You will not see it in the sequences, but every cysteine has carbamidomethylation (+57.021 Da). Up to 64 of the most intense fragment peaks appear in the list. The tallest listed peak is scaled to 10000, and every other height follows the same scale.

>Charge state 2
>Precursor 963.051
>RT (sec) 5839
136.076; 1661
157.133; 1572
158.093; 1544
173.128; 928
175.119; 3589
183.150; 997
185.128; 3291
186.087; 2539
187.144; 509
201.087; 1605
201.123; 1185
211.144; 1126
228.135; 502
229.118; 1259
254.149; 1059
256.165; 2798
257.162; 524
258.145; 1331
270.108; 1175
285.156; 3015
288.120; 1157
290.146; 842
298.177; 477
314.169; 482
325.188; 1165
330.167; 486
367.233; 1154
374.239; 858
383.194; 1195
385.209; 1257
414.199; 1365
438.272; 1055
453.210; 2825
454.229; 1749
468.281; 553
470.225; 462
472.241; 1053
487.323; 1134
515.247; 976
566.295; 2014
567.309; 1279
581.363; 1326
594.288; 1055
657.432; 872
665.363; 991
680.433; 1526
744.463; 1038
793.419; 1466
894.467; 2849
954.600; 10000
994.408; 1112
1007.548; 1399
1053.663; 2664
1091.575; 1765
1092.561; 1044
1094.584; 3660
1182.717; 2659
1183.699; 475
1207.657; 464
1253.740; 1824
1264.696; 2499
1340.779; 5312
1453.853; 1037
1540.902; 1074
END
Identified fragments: 374.239: y_3 +VQK | 487.323: y_4 +L | 657.432: y_6 +GL | 744.463: y_7 +S | 954.600: y_9 +PL | 1053.663: y_10 +V | 1182.717: y_11 +E | 1253.740: y_12 +A | 1340.779: y_13 +S | 1453.853: y_14 +I | 1540.902: y_15 +S | 185.128: b_2 +AL | 256.165: b_3 +A | 385.209: b_4 +E | 472.241: b_5 +S | 257.162: y_2-18 | 258.145: y_2-17 | 454.229: b_5-18 | 567.309: b_6-18 | 157.133: a_2 | 173.128: internal-SI-28 | 183.150: internal-PL-28 | 201.087: internal-AE | 201.123: internal-SI | 211.144: internal-PL | 228.135: internal-VQ | 229.118: internal-EV | 270.108: internal-AES-18 | 288.120: internal-AES | 298.177: internal-PLS | 314.169: internal-LAE | 330.167: internal-ESI | 468.281: internal-PLSGL | 581.363: internal-PLSGLL
First choice: ALAESISAEVPLSGLLVQK
Confidence: confident, 99%
Competing matches: none in contention
Modifications: none
Elemental formula: C86H149N21O28
Monoisotopic mass: 1924.0881 Da
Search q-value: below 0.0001
Protein: DnaJ domain/tetratricopeptide repeat domain protein (MXAN_1145, Q1DD68)
Position in protein: 85-103
Taxon: Myxococcus xanthus
Measured neutral mass: 1924.087 Da
Order not fixed by the main ion series: A1-L2, P11-L12, G14-L15, V17-K19

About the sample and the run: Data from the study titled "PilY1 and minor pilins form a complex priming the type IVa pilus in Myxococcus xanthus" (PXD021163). The material is from Myxococcus xanthus DK 1622. The sample: strain: DK1622 derivative. Digested with trypsin. Spectra were acquired on Q Exactive.